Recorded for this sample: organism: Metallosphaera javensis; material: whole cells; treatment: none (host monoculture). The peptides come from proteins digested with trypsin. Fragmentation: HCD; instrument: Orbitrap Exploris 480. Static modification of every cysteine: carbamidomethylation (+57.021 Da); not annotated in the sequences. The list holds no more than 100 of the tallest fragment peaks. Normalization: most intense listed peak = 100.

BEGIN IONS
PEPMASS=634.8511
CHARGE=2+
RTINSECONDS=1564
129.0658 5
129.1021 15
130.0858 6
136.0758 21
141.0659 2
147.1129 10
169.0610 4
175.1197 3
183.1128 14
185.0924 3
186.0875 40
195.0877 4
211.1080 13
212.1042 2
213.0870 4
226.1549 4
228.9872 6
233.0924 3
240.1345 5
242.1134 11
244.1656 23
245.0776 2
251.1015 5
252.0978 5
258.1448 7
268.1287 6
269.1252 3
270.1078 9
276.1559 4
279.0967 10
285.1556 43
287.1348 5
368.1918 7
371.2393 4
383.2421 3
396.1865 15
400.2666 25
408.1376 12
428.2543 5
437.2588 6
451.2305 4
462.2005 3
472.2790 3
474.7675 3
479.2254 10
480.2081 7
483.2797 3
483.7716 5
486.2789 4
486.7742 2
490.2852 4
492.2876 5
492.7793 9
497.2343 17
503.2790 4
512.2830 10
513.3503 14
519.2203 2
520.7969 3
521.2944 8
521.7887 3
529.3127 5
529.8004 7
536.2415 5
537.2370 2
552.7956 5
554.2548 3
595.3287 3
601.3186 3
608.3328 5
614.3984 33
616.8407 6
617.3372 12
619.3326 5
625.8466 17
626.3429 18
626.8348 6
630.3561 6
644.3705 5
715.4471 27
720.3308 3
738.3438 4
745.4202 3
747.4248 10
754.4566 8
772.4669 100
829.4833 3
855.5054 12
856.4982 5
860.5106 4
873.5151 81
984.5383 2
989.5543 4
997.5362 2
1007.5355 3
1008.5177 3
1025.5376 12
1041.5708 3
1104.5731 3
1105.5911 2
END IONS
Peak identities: 147.1129: y1; 244.1656: y2; 400.2666: y3; 513.3503: y4; 614.3984: y5; 715.4471: y6; 772.4669: y7; 873.5151: y8; 437.2588: y8(2+); 529.8004: y10(2+); 211.1080: b2; 268.1287: b3; 396.1865: b4; 497.2343: b5; 554.2548: b6; 1025.5376: b10; 129.1021: y1-H2O; 130.0858: y1-NH3; 226.1549: y2-H2O; 383.2421: y3-NH3; 754.4566: y7-H2O; 855.5054: y8-H2O; 428.2543: y8-H2O(2+); 984.5383: y9-NH3; 492.2876: y9-H2O(2+); 492.7793: y9-NH3(2+); 1041.5708: y10-NH3; 520.7969: y10-H2O(2+); 251.1015: b3-NH3; 479.2254: b5-H2O; 480.2081: b5-NH3; 536.2415: b6-H2O; 738.3438: b8-H2O; 1007.5355: b10-H2O; 1008.5177: b10-NH3; 1104.5731: b11-H2O; 552.7956: b11-H2O(2+); 183.1128: a2; 240.1345: a3; 368.1918: a4; 997.5362: a10; 625.8466: p-H2O(2+); 626.3429: p-NH3(2+); 186.0875: internal GQ; 269.1252: internal GQT-H2O; 285.1556: internal VGQ; 287.1348: internal GQT; 371.2393: internal TIR
Proposed peptide: [Gln->pyro-Glu]-QVGQTGTTIRPK, probability 0.99
Mods: cyclisation to pyroglutamate on the N-terminus
Formula: C54H93N17O18
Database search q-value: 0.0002